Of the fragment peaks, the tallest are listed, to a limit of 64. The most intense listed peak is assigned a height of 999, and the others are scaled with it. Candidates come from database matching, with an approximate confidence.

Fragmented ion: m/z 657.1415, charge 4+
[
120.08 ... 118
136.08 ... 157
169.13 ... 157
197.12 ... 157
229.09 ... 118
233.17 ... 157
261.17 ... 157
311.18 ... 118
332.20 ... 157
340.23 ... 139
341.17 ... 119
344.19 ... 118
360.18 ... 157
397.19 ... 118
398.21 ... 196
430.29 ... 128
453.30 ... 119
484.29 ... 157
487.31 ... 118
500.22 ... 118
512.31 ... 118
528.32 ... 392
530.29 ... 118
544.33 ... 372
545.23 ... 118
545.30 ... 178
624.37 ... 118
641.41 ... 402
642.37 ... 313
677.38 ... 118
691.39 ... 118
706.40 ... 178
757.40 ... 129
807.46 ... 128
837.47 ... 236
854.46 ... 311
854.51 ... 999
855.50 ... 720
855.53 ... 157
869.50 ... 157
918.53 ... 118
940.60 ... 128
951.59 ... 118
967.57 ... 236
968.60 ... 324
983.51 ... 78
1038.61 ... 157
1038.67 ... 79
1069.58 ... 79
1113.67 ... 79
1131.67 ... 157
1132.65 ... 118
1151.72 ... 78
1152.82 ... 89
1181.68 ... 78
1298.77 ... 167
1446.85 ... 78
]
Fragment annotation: 487.31: y5+, 544.33: y6+ +G, 967.57: y10+, 484.29: y10++, 1038.61: y11+ +A, 1151.72: y12+ +L, 1298.77: y13+ +F, 855.50: b10+, 968.60: b11+ +L, 398.21: b5-H2O+, 837.47: b10-H2O+, 940.60: a11+, 229.09: int NGG, 120.08: F immonium, 136.08: Y immonium
Ranking:
* SGLTGLVIGGLYPVFLAIPVNGGLAAR (possible, 60%)

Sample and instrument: Sample from Homo sapiens. Raw data were re-searched with three search engines and a combined score under target-decoy FDR control. Runs are repeated analyses of the same fibroblast line, with no experimental groups. The proteins underwent trypsin digestion. Note that the instrument was TripleTOF 5600.